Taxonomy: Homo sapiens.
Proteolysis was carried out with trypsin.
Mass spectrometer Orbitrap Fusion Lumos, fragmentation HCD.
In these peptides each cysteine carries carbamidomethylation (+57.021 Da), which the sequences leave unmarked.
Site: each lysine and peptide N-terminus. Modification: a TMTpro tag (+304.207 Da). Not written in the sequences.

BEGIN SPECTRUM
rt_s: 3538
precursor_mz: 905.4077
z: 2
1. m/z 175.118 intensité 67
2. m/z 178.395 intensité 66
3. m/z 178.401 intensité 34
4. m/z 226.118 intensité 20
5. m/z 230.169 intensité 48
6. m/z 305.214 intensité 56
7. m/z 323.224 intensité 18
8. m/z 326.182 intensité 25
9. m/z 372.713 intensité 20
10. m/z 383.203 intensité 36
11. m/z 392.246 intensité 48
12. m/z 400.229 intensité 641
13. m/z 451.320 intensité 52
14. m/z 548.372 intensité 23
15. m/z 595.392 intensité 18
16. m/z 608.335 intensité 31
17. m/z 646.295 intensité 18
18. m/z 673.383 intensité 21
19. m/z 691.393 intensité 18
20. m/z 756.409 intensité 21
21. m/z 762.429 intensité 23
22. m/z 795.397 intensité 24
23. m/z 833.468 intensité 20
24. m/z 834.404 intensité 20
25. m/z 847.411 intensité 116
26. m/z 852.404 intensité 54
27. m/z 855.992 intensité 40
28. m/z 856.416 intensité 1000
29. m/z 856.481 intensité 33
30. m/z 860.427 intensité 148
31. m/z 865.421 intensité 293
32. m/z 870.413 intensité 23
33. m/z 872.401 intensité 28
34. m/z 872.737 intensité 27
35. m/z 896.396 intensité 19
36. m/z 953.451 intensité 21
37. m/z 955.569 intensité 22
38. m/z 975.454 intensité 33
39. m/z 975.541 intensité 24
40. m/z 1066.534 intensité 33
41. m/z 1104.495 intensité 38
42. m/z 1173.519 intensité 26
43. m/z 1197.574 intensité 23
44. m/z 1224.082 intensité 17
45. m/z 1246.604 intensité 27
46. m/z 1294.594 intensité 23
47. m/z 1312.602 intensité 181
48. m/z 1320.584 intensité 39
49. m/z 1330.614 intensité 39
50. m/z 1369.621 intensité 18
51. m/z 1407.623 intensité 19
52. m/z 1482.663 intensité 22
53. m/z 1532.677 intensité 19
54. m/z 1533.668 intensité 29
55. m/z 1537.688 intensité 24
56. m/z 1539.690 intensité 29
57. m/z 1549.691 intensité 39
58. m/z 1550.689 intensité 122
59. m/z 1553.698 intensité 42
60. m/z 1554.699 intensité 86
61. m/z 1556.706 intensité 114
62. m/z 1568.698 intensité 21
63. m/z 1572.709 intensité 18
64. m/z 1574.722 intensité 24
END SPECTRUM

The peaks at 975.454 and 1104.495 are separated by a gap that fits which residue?
The peaks are 129.041 apart, matching glutamate (E) with residue mass 129.043.

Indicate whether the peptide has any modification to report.
Yes, it carries phosphorylation on S3.

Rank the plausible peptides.
SFS[Phospho]EDTLMDGPAR, confident

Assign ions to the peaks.
175.118 -> y(1), 400.229 -> y(4), 646.295 -> y(6), 860.427 -> y(8), 975.454 -> y(9), 1104.495 -> y(10), 392.246 -> b(1), 326.182 -> y(3)-NH3, 383.203 -> y(4)-NH3, 1173.519 -> y(11)-H3PO4, 1320.584 -> y(12)-H3PO4, 608.335 -> b(3)-H3PO4, 852.404 -> b(5)-H3PO4, 953.451 -> b(6)-H3PO4, 1066.534 -> b(7)-H3PO4, 1197.574 -> b(8)-H3PO4, 1312.602 -> b(9)-H3PO4, 1369.621 -> b(10)-H3PO4, 856.416 -> p-H3PO4++, 896.396 -> p-H2O++, 226.118 -> internal GPA, 305.214 -> whole tag

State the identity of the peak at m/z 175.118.
The peak at m/z 175.118 is assigned to y(1), which represents the last residue (R), charge 1+.